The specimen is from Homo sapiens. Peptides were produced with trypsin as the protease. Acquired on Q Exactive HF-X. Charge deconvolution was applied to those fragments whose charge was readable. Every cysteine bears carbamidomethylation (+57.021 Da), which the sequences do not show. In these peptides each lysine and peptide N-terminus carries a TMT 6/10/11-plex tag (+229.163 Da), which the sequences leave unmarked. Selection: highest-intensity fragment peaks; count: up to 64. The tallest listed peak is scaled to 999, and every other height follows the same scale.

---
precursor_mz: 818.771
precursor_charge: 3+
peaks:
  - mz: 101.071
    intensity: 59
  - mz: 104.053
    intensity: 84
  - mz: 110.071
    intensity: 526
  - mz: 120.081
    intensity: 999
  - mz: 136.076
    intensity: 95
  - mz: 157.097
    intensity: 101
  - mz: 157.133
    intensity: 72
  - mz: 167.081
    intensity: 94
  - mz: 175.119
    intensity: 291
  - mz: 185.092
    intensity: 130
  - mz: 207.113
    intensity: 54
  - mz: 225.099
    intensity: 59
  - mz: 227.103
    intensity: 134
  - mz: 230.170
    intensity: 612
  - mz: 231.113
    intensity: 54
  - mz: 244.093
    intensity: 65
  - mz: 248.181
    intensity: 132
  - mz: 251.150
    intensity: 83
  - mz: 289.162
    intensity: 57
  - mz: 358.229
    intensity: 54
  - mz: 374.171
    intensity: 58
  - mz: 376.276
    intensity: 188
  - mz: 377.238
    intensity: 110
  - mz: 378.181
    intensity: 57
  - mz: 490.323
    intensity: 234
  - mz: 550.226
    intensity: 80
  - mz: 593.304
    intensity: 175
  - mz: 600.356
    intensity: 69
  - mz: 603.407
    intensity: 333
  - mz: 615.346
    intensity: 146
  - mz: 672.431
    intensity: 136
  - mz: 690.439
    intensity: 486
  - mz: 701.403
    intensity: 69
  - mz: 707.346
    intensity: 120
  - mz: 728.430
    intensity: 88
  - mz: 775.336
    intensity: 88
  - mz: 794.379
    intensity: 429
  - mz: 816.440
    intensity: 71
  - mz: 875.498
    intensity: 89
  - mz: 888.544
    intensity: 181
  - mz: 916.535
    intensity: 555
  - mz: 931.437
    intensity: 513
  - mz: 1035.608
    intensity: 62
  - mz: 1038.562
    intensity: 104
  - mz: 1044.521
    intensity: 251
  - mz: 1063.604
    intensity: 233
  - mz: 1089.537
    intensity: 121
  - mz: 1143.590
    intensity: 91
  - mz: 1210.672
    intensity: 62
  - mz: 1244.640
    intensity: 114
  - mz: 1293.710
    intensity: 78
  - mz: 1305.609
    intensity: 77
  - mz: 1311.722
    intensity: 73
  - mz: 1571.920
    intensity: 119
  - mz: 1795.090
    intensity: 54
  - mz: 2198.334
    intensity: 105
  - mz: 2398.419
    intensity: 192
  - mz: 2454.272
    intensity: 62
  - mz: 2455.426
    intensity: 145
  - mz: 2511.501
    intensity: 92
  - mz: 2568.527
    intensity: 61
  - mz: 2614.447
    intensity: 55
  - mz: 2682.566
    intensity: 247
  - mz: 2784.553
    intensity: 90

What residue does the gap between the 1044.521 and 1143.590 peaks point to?
Delta = 99.069; match: valine (V) (residue mass 99.068).

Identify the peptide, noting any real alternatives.
FLISPEFFTVLHSNPSAYR
Confidence: 0.99

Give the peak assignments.
120.081 (imm. F); 230.170 (intact tag); 916.535 (b6); 110.071 (imm. H); 931.437 (y8); 690.439 (b4); 794.379 (y7); 603.407 (b3); 175.119 (y1); 1044.521 (y9); 490.323 (b2); 1063.604 (b7); 888.544 (a6); 593.304 (y5); 672.431 (b4-18); 227.103 (internal-PE); 185.092 (internal-SP); 707.346 (y6); 1244.640 (y11); 377.238 (b1); 157.097 (internal-SP-28); 136.076 (imm. Y); 167.081 (internal-SP-18); 1143.590 (y10); 251.150 (internal-LH); 1293.710 (b9-18); 1311.722 (b9); 1210.672 (b8); 1035.608 (a7); 225.099 (internal-HS); 374.171 (internal-PEF)

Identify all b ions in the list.
b1, b2, b3, b4, b6, b7, b8 and b9.